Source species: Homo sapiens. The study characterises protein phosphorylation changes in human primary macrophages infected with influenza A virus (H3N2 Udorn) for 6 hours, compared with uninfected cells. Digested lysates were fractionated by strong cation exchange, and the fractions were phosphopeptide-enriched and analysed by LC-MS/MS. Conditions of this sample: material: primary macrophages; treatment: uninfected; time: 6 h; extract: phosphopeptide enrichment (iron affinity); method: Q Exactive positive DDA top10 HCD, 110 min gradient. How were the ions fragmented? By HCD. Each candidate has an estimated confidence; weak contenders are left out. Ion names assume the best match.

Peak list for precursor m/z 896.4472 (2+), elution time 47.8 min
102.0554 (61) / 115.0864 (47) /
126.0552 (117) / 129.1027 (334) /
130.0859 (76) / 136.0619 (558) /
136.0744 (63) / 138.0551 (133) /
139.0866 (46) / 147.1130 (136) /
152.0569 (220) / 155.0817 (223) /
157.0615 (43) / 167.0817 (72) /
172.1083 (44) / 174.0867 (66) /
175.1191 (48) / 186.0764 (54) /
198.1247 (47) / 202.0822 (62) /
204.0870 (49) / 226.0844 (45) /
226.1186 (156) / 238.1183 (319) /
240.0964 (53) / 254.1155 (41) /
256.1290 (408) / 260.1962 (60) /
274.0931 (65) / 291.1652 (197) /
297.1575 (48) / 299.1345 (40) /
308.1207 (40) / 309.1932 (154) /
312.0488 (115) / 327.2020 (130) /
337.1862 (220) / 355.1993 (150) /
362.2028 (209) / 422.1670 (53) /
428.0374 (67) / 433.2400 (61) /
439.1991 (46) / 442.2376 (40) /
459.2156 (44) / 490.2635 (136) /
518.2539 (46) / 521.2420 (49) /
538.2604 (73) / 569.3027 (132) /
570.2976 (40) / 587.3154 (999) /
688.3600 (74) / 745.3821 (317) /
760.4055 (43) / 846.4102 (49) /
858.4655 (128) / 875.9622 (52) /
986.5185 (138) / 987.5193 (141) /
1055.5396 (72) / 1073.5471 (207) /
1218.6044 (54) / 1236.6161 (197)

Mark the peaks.
587.3154 -> y(7); 256.1290 -> PGT internal; 129.1027 -> y(1)-H2O; 238.1183 -> PGT-H2O internal; 745.3821 -> y(9); 155.0817 -> PG internal; 362.2028 -> y(4); 1073.5471 -> y(13); 291.1652 -> y(3); 1236.6161 -> y(14); 226.1186 -> PGA internal; 355.1993 -> PGTV internal; 987.5193 -> y(12) iso1; 986.5185 -> y(12); 490.2635 -> y(6); 147.1130 -> y(1); 569.3027 -> y(7)-H2O; 858.4655 -> y(10); 130.0859 -> y(1)-NH3; 688.3600 -> y(8); 538.2604 -> b(6)-H2O; 1055.5396 -> y(13)-H2O; 174.0867 -> a(2); 136.0744 -> immonium Y; 202.0822 -> b(2); 433.2400 -> y(5); 1218.6044 -> y(14)-H2O; 297.1575 -> PGAA internal; 308.1207 -> YSG internal; 299.1345 -> b(3)

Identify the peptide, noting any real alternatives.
{"NSPGTVYSGALGTPGAAGSK": 0.99}

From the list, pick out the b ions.
b2 and b3.

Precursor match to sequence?
Expected m/z 896.4472; deviation 0.0 ppm.